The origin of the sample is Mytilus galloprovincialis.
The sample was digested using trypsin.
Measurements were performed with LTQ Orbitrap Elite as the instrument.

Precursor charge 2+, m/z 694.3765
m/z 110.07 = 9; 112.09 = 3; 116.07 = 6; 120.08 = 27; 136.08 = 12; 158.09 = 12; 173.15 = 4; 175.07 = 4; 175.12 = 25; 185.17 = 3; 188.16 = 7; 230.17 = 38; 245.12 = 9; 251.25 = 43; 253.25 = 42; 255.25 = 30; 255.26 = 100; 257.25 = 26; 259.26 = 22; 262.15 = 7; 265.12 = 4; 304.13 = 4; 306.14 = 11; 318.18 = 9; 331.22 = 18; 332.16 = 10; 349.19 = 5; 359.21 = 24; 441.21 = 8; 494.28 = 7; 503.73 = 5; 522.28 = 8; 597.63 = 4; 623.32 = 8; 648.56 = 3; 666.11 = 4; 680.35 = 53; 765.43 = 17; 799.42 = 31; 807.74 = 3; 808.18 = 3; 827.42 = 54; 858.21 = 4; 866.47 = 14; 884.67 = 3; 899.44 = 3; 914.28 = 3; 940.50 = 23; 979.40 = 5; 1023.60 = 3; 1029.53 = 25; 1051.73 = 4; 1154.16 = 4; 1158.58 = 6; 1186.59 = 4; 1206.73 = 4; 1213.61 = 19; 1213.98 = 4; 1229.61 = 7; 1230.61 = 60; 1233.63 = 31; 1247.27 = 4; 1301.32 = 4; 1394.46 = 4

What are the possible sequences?
[TMT6plex]-EYTGFLVSSR (prob. 99%)

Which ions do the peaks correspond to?
- 827.42: b5
- 680.35: b4
- 230.17: tag ion
- 799.42: a5
- 120.08: Imm-F
- 1029.53: y9
- 175.12: y1
- 359.21: b1
- 940.50: b6
- 331.22: a1
- 765.43: y7
- 866.47: y8
- 158.09: y1-NH3
- 136.08: Imm-Y
- 306.14: int TGF
- 332.16: y3-NH3
- 245.12: y2-NH3
- 318.18: int GFL
- 522.28: b2
- 623.32: b3
- 494.28: a2
- 262.15: y2
- 349.19: y3
- 112.09: Imm-R-NH3